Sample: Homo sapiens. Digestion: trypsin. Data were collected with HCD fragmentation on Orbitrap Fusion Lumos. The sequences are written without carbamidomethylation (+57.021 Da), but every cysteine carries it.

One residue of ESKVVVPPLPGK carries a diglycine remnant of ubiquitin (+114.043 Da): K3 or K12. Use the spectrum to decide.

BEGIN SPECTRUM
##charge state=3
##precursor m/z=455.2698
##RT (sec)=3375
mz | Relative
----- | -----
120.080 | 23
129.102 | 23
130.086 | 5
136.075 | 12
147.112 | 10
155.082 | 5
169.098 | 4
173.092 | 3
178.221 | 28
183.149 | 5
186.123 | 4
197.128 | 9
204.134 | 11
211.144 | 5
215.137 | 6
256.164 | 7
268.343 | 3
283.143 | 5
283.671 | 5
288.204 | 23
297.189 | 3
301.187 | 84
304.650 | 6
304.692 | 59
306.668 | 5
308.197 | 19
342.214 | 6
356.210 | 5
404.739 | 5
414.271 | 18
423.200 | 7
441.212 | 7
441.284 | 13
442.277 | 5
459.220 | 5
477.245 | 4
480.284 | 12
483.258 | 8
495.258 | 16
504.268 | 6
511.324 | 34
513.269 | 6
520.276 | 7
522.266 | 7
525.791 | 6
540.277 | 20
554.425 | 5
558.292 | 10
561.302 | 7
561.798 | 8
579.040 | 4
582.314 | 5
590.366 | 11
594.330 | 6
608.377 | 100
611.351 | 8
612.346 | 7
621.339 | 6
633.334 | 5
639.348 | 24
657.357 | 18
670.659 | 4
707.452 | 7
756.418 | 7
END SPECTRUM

When tested against y3 at 301.187, y6++ at 304.692 and y6 at 608.377, the placement at K3 holds and the placement at K12 does not. Site = K3; peptide = ESK(gg)VVVPPLPGK.

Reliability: 99%
Annotation:
147.112,y1
204.134,y2
301.187,y3
414.271,y4
511.324,y5
256.164,y5++
608.377,y6
304.692,y6++
707.452,y7
459.220,b3
558.292,b4
657.357,b5
756.418,b6
129.102,y1-H2O
130.086,y1-NH3
186.123,y2-H2O
441.212,b3-H2O
540.277,b4-H2O
639.348,b5-H2O
155.082,int. PG
183.149,int. PL-CO
197.128,int. VP
211.144,int. PL
308.197,int. PPL
342.214,int. K(gg)V
441.284,int. K(gg)VV